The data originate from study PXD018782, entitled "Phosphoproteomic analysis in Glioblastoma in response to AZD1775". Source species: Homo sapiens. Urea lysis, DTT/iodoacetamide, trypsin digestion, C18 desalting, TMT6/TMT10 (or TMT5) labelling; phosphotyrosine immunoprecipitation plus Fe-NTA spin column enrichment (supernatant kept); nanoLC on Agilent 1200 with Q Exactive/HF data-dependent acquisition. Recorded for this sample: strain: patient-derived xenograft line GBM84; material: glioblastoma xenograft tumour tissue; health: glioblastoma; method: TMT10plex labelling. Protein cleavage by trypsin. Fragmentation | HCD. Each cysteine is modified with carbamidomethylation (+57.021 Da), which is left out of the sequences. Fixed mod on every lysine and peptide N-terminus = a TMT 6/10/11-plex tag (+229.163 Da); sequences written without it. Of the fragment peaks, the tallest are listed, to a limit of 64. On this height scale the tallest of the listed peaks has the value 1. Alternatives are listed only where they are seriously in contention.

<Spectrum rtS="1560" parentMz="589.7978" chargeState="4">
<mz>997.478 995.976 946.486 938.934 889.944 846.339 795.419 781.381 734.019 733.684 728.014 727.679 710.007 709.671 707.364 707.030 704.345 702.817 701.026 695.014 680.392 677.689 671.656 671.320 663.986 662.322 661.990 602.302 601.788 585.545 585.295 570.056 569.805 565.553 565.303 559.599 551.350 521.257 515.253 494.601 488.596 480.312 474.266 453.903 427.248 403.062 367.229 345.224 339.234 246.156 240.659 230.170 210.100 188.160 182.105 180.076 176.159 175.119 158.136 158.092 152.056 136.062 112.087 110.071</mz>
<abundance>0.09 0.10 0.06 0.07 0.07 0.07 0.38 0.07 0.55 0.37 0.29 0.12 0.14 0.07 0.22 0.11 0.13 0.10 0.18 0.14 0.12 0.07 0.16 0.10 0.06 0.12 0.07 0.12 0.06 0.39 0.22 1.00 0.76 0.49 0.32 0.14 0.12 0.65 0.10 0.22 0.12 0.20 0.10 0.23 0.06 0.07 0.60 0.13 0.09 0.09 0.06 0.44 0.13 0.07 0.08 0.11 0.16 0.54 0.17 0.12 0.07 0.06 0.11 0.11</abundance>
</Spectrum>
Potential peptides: {"HIAEDSDRKY(ph)EEVAR": 0.95}
Formula: C92[13C]8H161N26[15N]2O35P
Calculated monoisotopic mass: 2355.1626 Da
Precursor error: -0.2 ppm
Intensity explained: 52%
Cleavages seen: 13 of 14
From protein: Tropomyosin beta chain (TPM2, P07951)
Protein positions: 153-167
Precursor neutral mass: 2355.162 Da
Fragment ions:
110.071	immonium H
112.087	immonium R-17
158.092	y(1)-17
175.119	y(1)
230.170	whole tag
240.659	b(2)^2
246.156	y(2)
339.234	a(1)
345.224	y(3)
367.229	b(1)
453.903	y(8)^3
474.266	y(4)
480.312	b(2)
521.257	y(10)^3
551.350	b(3)
559.599	y(11)^3
565.303	parent-98^4
565.553	parent-98^4+i
585.295	b(10)^3
585.545	parent-17^4
602.302	y(7)^2
663.986	y(14)^3
671.320	b(12)^3
671.656	b(12)^3+i
680.392	b(4)
704.345	b(13)^3
781.381	y(10)^2
795.419	b(5)
846.339	y(6)
938.934	y(13)^2
997.478	b(7)